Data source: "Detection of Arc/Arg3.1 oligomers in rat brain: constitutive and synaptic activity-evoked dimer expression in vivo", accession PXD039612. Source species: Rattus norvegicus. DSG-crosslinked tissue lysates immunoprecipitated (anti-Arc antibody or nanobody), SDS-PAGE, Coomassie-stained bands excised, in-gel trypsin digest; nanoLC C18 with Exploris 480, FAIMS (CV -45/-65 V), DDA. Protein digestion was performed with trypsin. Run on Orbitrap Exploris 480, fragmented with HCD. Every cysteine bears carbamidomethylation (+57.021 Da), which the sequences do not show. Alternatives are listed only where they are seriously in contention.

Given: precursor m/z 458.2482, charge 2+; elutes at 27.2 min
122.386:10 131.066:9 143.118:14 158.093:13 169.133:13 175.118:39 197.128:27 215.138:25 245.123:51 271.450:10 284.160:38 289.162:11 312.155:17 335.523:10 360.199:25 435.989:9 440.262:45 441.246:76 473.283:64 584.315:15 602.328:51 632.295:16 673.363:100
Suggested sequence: ELAELANR
Conf.: 99%
Modifications: none
Monoisotopic mass: 914.4821 Da
Explained intensity: 50%
Bond coverage: 6 of 7
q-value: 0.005
Measured neutral mass: 914.482 Da
Fragment annotation:
- y1-NH3, 158.093
- y1, 175.118
- a2, 215.138
- y2, 289.162
- y3, 360.199
- y4, 473.283
- y5-H2O, 584.315
- y5, 602.328
- y6, 673.363